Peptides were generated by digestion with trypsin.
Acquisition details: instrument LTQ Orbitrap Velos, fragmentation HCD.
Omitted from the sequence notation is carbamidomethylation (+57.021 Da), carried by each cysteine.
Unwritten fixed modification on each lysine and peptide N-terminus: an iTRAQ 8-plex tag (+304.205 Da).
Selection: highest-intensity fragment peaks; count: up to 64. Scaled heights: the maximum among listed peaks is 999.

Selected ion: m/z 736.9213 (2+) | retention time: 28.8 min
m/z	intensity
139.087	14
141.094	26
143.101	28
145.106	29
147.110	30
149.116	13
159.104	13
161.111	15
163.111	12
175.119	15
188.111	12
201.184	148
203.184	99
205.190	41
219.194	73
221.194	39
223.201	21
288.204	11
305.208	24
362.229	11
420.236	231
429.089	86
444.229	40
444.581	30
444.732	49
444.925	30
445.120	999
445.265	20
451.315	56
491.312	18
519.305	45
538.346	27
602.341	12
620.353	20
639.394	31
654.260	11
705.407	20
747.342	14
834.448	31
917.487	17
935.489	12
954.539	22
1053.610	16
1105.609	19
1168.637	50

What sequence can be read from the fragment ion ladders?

The precursor is at m/z 736.9213, its charge is 2+, and its neutral mass is 1471.828 Da.

In the y series, reading runs from the C-terminus and begins at water plus a proton (19.018):
y1 451.315: +432.297 = K(+304.21)
y2 538.346: +87.031 = S
y3 639.394: +101.048 = T
y? 954.539: +315.145 = residues left unassigned
y? 1053.610: +99.071 = V
MH+ - last y ion: 419.23 = D with the terminal +304.21

In the b series, reading runs from the N-terminus and begins at a proton (1.007):
b1 420.236: +419.229 = D with the terminal +304.21
b2 519.305: +99.069 = V
b3 620.353: +101.048 = T
b5 834.448: +214.095 = a gap consistent with D + V
b6 935.489: +101.041 = T
Whole peptide (MH+, less water) minus the last b ion: 519.34 = a gap consistent with K(+304.21) + S

That gives DVT[gap 214.095]TSK; these steps do not settle the rest.

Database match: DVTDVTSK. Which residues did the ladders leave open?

DV weighs 214.095, for the gap of 214.095.
Calculated mass 1471.834 Da; observed 1471.828 Da.

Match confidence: confident
Assignments: 420.24 [b1]; 451.32 [y1]; 519.31 [b2]; 834.45 [b5]; 639.39 [y3]; 538.35 [y2]; 305.21 [tag ion]; 954.54 [y6]; 620.35 [b3]; 491.31 [a2]; 917.49 [b6-H2O]; 1053.61 [y7]; 935.49 [b6]; 602.34 [b3-H2O]